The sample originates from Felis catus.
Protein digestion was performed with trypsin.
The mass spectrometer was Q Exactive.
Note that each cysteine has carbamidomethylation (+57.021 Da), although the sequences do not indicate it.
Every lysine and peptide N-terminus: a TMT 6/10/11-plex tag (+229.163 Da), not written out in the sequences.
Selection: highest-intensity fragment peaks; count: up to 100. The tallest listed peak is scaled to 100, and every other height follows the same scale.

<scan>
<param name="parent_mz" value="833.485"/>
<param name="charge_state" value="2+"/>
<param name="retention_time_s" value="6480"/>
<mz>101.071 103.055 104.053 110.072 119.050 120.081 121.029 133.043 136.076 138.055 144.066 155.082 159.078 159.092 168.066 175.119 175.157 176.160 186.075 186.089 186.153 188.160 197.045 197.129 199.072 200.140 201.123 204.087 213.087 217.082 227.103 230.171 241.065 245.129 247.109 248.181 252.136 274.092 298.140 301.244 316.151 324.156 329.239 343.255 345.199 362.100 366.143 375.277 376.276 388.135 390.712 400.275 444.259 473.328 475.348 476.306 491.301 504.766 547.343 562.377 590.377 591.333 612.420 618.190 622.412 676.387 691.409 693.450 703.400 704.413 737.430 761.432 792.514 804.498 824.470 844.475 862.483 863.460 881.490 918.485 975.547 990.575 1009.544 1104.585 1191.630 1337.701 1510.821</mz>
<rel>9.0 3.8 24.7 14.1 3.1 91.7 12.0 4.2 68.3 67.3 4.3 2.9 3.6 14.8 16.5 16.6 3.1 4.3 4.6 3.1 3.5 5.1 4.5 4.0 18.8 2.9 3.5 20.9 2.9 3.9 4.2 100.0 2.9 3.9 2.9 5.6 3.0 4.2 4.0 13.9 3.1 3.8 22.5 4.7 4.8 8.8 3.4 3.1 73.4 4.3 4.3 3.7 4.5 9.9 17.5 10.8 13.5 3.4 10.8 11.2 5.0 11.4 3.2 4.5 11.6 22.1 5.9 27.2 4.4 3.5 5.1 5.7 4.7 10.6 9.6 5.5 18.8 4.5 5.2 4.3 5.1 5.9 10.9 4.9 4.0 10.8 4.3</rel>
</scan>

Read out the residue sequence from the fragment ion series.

The precursor at m/z 833.485, charge 2+, has a neutral mass of 1664.955 Da.

From a start of water plus a proton (19.018), the y ions read from the C-terminal end:
y1 376.276: +357.258 = K(+229.16)
y2 475.348: +99.072 = V
y3 562.377: +87.029 = S
y4 691.409: +129.032 = E
y5 804.498: +113.089 = L/I
y6 990.575: +186.077 = W
Final y -> MH+: 675.39 = residues left unassigned

Reading the b ions from the N-terminus, with a proton (1.007) as the start:
b1 329.239: +328.232 = V with the terminal +229.16
b2 476.306: +147.067 = F
b3 547.343: +71.037 = A
b4 676.387: +129.044 = E
b5 862.483: +186.096 = W
b6 975.547: +113.064 = L/I
b7 1104.585: +129.038 = E
b8 1191.630: +87.045 = S
From: last b ion; to: whole peptide (MH+ - H2O); difference: 456.32 = a gap consistent with K(+229.16) + V

Peptide match VFAEWLESVK; calc. mass 1664.954 Da. The masses do not tell L from I, so that choice is not read from the ladders.

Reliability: secure
Peak identities: [(120.081, "imm(F)"), (159.092, "imm(W)"), (230.171, "tag ion"), (298.140, "internal-ESV-H2O"), (301.244, "a1"), (316.151, "internal-ESV"), (329.239, "b1"), (376.276, "y1"), (475.348, "y2"), (476.306, "b2"), (547.343, "b3"), (562.377, "y3"), (676.387, "b4"), (691.409, "y4"), (804.498, "y5"), (824.470, "prec-H2O++"), (862.483, "b5"), (975.547, "b6"), (990.575, "y6"), (1104.585, "b7"), (1191.630, "b8")]